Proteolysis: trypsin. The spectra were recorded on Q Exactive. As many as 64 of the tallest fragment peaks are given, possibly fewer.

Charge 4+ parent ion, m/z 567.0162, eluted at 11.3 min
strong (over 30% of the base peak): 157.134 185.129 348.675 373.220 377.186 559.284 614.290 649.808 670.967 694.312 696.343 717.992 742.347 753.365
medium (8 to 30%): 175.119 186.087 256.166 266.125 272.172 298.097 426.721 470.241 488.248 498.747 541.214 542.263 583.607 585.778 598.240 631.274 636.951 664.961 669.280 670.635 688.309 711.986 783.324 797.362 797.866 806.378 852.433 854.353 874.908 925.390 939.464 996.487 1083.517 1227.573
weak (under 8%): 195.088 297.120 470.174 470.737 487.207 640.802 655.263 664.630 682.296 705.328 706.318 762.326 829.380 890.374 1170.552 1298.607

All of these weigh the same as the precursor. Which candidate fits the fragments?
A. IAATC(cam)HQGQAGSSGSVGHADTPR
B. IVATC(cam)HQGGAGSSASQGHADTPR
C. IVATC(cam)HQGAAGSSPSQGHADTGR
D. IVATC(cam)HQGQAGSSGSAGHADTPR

A, peptide IAATC(cam)HQGQAGSSGSVGHADTPR. Matched b and y ions: 33 for A, 10 for B, 2 for C and 10 for D.

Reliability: 99%
Fragment assignments: 157.134 a2 | 175.119 y1 | 185.129 b2 | 186.087 internal QG | 195.088 internal GH | 256.166 b3 | 266.125 internal HQ | 272.172 y2 | 298.097 internal C(cam)H | 348.675 y6^2 | 373.220 y3 | 377.186 y7^2 | 426.721 y8^2 | 470.241 y9^2 | 470.737 y9^2 13C | 488.248 y4 | 498.747 y10^2 | 542.263 y11^2 | 559.284 y5 | 583.607 y18^3 | 585.778 y12^2 | 614.290 y13^2 | 636.951 y19^3 | 640.802 y14-18^2 | 649.808 y14^2 | 670.635 y20^3 | 670.967 y20^3 13C | 694.312 y21^3 | 696.343 y6 | 705.328 y15-17^2 | 717.992 y22^3 | 742.347 y16^2 | 753.365 y7 | 797.866 y17-17^2 | 806.378 y17^2 | 852.433 y8 | 874.908 y18^2 | 939.464 y9 | 996.487 y10 | 1083.517 y11 | 1170.552 y12 | 1227.573 y13 | 1298.607 y14